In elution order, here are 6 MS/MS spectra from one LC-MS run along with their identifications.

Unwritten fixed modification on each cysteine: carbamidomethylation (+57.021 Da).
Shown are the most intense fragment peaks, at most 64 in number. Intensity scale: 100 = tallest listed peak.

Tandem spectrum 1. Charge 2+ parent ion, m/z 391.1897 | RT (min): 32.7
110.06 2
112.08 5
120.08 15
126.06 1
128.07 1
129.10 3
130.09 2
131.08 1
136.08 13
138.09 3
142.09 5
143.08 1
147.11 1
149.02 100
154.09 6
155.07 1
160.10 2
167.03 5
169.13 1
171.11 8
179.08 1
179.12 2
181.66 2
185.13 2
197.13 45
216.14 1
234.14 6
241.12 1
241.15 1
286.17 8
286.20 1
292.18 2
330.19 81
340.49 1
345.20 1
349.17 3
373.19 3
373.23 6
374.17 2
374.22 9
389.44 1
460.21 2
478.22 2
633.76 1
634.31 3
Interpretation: FGVEDSK
Probability correct: 0.90
Explained peaks: 120.08 imm(F), 234.14 y2, 634.31 y6, 349.17 y3, 129.10 y1-H2O, 478.22 y4, 130.09 y1-NH3, 460.21 y4-H2O, 216.14 y2-H2O, 147.11 y1

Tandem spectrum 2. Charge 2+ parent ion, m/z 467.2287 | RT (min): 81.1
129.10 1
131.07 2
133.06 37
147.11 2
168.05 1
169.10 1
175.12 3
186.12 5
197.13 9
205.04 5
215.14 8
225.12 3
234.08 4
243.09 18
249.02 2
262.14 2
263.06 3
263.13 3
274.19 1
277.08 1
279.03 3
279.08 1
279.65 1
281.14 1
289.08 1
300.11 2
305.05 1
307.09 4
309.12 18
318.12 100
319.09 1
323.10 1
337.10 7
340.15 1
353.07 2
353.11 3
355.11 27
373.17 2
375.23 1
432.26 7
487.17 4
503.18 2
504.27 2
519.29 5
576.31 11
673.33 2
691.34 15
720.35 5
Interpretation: NVTDIEDK
Probability correct: 0.90
Explained peaks: 186.12 a2, 720.35 y6, 262.14 y2, 504.27 y4, 373.17 y3-H2O, 147.11 y1, 129.10 y1-H2O
Further peaks fit a co-eluting peptide: ELDGSGTVR/2 at m/z 467.24, with 175.12 y1, 274.19 y2, 375.23 y3, 432.26 y4, 519.29 y5, 576.31 y6, 691.34 y7

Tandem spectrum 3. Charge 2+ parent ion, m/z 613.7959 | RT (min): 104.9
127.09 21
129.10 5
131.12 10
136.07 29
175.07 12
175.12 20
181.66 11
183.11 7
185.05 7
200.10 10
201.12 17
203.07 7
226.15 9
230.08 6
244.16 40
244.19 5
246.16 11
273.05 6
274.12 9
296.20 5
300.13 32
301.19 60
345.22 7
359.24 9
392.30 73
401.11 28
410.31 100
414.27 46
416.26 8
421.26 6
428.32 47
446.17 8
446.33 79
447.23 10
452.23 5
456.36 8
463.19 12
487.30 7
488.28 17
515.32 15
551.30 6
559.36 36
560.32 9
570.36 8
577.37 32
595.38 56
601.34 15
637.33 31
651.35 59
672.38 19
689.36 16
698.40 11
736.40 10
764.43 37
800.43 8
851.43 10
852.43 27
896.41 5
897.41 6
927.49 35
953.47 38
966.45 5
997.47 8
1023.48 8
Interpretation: LCTYEISNAR
Probability correct: 0.90
Explained peaks: 953.47 y8, 136.07 imm(Y), 852.43 y7, 175.12 y1, 689.36 y6, 246.16 y2, 447.23 y4, 274.12 b2, 560.32 y5
Further peaks fit a co-eluting peptide: DSGDDVSEFVR/2 at m/z 613.27, with 203.07 b2, 637.33 y5, 736.40 y6, 851.43 y7, 966.45 y8, 1023.48 y9

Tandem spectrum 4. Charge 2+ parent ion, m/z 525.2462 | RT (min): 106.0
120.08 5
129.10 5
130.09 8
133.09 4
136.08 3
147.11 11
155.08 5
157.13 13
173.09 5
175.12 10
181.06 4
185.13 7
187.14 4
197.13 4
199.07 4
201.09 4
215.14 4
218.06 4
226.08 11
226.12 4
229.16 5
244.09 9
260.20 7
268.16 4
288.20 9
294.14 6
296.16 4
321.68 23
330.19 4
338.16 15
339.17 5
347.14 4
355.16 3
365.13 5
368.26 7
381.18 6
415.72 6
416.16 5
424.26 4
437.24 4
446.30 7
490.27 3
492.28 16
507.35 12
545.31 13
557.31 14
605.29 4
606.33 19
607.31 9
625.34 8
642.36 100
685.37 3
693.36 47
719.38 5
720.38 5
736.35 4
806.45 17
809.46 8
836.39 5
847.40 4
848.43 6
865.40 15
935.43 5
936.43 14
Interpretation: CGFQPGEVR
Probability correct: 0.90
Explained peaks: 557.31 y5, 175.12 y1, 365.13 b3, 120.08 imm(F), 218.06 b2
Further peaks fit a co-eluting peptide: LAEEDPTFK/2 at m/z 525.26, with 147.11 y1, 185.13 b2, 492.28 y4, 607.31 y5, 736.35 y6, 865.40 y7, 936.43 y8

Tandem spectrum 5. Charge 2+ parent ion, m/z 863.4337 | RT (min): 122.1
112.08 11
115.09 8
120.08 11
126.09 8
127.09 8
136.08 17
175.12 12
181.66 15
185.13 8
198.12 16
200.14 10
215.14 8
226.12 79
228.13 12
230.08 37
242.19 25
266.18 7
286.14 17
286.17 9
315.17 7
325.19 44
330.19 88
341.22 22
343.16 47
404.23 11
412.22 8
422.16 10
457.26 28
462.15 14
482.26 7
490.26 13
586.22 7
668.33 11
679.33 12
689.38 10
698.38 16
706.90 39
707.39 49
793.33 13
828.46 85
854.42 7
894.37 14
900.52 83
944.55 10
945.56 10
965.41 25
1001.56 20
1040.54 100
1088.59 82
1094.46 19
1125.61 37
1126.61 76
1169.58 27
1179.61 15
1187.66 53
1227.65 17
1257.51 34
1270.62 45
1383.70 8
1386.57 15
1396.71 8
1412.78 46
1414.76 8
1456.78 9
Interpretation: DNLLTEPDPAATELAR
Probability correct: 0.90
Explained peaks: 1040.54 y10, 828.46 y8, 343.16 b3, 1270.62 y12, 230.08 b2, 1169.58 y11, 341.22 internal NLL, 175.12 y1, 668.33 b6-H2O, 315.17 a3

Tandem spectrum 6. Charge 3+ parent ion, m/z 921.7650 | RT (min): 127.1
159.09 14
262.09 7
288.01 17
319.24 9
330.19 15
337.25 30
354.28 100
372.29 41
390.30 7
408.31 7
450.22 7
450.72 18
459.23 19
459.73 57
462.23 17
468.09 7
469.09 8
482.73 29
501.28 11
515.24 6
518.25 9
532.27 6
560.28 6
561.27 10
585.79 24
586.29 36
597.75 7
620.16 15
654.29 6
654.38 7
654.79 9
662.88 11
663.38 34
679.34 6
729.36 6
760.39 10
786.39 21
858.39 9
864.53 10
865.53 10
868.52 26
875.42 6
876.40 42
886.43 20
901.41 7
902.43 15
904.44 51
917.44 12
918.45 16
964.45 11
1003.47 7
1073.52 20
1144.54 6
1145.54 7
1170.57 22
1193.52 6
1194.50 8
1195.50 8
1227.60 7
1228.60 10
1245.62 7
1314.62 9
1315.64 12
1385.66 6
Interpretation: GFSSGGAISVDDVWASGPPTDTVAEANR
Probability correct: 0.90
Explained peaks: 585.79 y11^2, 1170.57 y11, 786.39 y15^2, 1073.52 y10, 159.09 imm(W), 1315.64 y13 M+1, 760.39 y7, 858.39 y8-NH3, 1314.62 y13, 1227.60 y12, 1385.66 y14, 875.42 y8, 560.28 y5

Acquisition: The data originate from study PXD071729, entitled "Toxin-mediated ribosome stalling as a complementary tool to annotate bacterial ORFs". The specimen is from Mycobacterium tuberculosis H37Rv. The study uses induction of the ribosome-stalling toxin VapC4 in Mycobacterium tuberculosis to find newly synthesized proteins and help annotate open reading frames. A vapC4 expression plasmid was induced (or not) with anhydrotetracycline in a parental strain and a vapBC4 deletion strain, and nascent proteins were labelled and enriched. Cultures induced with anhydrotetracycline 36 h, labelled with azidohomoalanine 12 h; newly synthesized proteins captured on alkyne click-chemistry resin, on-column trypsin digestion; label-free LC-MS/MS on Orbitrap Eclipse. Digestion: trypsin. The spectra were recorded on Orbitrap Eclipse.